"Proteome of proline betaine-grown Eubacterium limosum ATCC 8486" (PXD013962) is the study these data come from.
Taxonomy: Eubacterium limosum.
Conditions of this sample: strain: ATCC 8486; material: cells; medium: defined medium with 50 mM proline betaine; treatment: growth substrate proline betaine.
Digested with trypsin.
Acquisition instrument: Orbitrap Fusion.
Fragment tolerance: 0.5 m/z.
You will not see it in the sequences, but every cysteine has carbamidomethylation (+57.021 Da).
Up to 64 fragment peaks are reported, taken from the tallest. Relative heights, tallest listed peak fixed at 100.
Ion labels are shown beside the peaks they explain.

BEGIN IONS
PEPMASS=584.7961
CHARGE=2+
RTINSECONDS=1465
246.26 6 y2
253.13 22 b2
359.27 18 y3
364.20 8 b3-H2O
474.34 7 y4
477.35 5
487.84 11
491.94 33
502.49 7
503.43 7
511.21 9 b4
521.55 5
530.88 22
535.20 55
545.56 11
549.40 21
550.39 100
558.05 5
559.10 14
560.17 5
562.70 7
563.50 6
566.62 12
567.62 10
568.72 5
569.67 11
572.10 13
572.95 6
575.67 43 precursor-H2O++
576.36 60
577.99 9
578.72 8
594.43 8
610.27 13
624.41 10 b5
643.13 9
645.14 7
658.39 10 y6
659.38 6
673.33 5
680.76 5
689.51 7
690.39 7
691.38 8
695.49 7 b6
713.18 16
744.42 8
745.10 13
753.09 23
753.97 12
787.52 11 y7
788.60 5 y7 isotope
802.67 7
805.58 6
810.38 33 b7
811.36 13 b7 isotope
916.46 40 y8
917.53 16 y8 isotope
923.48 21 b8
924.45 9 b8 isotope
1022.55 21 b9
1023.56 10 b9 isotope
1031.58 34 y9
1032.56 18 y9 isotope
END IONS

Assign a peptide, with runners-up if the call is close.
HDEELADLVK
Confidence in the match: 0.99